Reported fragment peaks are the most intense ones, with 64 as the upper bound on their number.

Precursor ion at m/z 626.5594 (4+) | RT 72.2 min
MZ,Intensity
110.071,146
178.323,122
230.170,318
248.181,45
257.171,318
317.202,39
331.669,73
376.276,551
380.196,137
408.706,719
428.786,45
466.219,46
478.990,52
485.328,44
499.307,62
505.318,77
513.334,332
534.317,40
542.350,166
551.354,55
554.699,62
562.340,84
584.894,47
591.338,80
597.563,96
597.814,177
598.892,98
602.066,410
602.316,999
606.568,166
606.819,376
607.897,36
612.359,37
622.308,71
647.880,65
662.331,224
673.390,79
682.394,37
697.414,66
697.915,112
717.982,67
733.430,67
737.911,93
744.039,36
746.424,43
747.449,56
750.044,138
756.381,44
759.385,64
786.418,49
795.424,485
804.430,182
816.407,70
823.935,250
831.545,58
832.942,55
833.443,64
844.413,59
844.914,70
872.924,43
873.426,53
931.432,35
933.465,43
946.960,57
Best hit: [TMT6plex]-SLS[Phospho]K[TMT6plex]LNLC[Methylthio]EDGPC[Methylthio]HK[TMT6plex] (75%); else [TMT6plex]-S[Phospho]LSK[TMT6plex]LNLC[Methylthio]EDGPC[Methylthio]HK[TMT6plex] (20%)
The doubt is over which residue is modified.
Source protein: Scavenger receptor class A member 5 (Scara5, Q8K299); Position in protein: 28-42; Measured neutral mass: 2502.208 Da
Peak assignments for the first candidate:
602.316	precursor-H3PO4++++ isotope
408.706	y5++
376.276	y1
795.424	b10-H3PO4++
602.066	precursor-H3PO4++++
513.334	y2
230.170	tag ion
257.171	y2++
823.935	b11-H3PO4++
662.331	y3
542.350	b6-H3PO4++
110.071	immonium H
380.196	y4++
598.892	b7-H3PO4++
737.911	b9-H3PO4++
591.338	b6++
673.390	b8-H3PO4++
331.669	y3++
622.308	precursor-NH3++++
816.407	y5
844.914	b10++ isotope
647.880	b7++
759.385	y4
499.307	b3-H3PO4
844.413	b10++
946.960	b13-H3PO4++
873.426	b11++ isotope
466.219	y6++
428.786	b4-H3PO4++
485.328	b5-H3PO4++
872.924	b11++
534.317	b5++
317.202	b1
931.432	y6

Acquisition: Organism(s): Mus musculus. The proteins underwent trypsin digestion. For these measurements the instrument was Orbitrap Fusion Lumos.